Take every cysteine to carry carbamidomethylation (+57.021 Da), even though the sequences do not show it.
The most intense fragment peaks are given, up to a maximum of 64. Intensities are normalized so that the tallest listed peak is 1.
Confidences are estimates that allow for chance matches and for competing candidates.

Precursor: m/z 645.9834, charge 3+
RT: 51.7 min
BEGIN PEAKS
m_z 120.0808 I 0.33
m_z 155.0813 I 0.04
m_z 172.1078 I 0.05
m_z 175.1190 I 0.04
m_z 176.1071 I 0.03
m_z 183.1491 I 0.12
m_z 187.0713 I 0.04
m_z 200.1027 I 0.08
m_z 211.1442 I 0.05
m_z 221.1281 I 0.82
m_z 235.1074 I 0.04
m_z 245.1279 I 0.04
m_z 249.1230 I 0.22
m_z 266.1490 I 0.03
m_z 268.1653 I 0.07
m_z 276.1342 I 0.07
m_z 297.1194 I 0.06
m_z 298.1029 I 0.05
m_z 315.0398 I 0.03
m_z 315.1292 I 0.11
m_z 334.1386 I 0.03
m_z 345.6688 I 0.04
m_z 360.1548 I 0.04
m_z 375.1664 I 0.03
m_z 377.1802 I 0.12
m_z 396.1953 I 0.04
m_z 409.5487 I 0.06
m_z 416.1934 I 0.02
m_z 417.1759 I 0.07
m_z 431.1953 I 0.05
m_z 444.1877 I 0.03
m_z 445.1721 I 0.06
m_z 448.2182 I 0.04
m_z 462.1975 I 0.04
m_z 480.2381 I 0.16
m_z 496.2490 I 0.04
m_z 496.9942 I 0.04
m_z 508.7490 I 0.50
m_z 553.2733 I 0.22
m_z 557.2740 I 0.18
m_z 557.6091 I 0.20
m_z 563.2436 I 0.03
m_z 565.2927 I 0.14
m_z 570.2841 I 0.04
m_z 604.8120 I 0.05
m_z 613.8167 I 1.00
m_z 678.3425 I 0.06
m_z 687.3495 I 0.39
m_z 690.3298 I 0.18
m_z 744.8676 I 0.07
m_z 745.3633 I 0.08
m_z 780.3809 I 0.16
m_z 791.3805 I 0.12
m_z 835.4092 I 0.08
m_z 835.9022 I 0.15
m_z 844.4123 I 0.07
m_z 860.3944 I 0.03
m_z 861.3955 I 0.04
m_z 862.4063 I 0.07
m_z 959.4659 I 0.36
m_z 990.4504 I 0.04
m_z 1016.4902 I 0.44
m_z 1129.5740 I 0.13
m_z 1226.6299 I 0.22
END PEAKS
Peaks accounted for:
m/z 120.0808: Imm-F
m/z 155.0813: internal GP
m/z 172.1078: internal QA-CO
m/z 175.1190: y(1)+
m/z 183.1491: internal PL-CO
m/z 187.0713: internal AD
m/z 200.1027: internal QA
m/z 211.1442: internal PL
m/z 221.1281: a(2)+
m/z 245.1279: internal FP
m/z 249.1230: b(2)+
m/z 268.1653: internal PLG
m/z 276.1342: internal FQ
m/z 315.1292: internal QAD
m/z 334.1386: internal ADF
m/z 345.6688: y(6)++
m/z 360.1548: b(3)-NH3+
m/z 377.1802: b(3)+
m/z 396.1953: y(7)++
m/z 431.1953: b(4)-NH3+
m/z 448.2182: b(4)+
m/z 462.1975: internal FQAD
m/z 480.2381: y(9)++
m/z 496.2490: y(4)+
m/z 508.7490: y(10)++
m/z 553.2733: y(5)+
m/z 563.2436: b(5)+
m/z 565.2927: y(11)++
m/z 604.8120: y(12)-H2O++
m/z 613.8167: y(12)++
m/z 678.3425: y(13)-H2O++
m/z 687.3495: y(13)++
m/z 690.3298: y(6)+
m/z 744.8676: y(14)++
m/z 745.3633: y(14)++ 13C
m/z 780.3809: y(15)++
m/z 791.3805: y(7)+
m/z 835.4092: y(16)-H2O++
m/z 835.9022: y(16)-NH3++
m/z 844.4123: y(16)++
m/z 862.4063: y(8)+
m/z 959.4659: y(9)+
m/z 1016.4902: y(10)+
m/z 1129.5740: y(11)+
m/z 1226.6299: y(12)+
Best candidate: TFQADFPLGPATHGGTYR, 99%
Mods: none; Theoretical neutral mass: 1934.9275 Da; Precursor error: +0.4 ppm; Intensity explained: 87%; Bonds covered: 14 of 17

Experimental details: The sample is from Homo sapiens. The sample was digested using trypsin. The fragments were produced by HCD.